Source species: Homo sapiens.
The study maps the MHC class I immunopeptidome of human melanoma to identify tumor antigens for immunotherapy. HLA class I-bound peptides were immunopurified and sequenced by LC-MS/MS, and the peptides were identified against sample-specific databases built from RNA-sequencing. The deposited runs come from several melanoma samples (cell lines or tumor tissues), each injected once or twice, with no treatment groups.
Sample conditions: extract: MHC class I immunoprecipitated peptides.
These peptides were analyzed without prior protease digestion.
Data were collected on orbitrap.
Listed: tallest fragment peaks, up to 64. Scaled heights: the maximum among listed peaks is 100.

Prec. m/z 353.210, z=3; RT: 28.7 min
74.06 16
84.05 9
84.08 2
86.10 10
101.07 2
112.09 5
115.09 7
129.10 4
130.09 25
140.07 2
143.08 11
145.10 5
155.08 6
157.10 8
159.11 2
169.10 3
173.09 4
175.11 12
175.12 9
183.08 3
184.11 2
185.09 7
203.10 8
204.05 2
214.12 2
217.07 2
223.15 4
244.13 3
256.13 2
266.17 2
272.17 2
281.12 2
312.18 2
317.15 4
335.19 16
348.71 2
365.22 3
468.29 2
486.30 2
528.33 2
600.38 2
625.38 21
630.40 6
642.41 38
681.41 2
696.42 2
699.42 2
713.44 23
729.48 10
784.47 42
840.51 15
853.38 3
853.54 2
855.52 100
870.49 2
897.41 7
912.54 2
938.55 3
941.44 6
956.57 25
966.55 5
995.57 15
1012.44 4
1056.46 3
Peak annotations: {"175.12": "y1 +R", "642.41": "y5", "713.44": "y6 +A", "784.47": "y7 +A", "855.52": "y8 +A", "956.57": "y9 +T", "203.10": "b2 +TT", "528.33": "y4-NH3", "625.38": "y5-NH3", "696.42": "y6-NH3", "348.71": "y6-NH3²⁺", "938.55": "y9-H2O", "185.09": "b2-H2O", "256.13": "b3-H2O", "74.06": "a1", "175.11": "a2", "115.09": "AA-CO internal", "143.08": "AA internal", "145.10": "TA-CO internal", "155.08": "TA-H2O internal", "169.10": "AP internal", "173.09": "TA internal", "214.12": "AAA internal", "244.13": "TAA internal", "468.29": "PTLR internal", "86.10": "immonium L/I", "112.09": "immonium R-NH3"}
First choice: TTAAAPTLRR (prob. 99%)
Mods: none
Formula: C44H80N16O14
Monoisotopic mass: 1056.6040 Da
Intensity explained: 67%
Bonds covered: 6 of 9
From protein: Uncharacterized protein C19orf47 (C19orf47, Q8N9M1)
Position in protein: 322-331
Taxon: Homo sapiens
Stretches of unproven order: P6-R9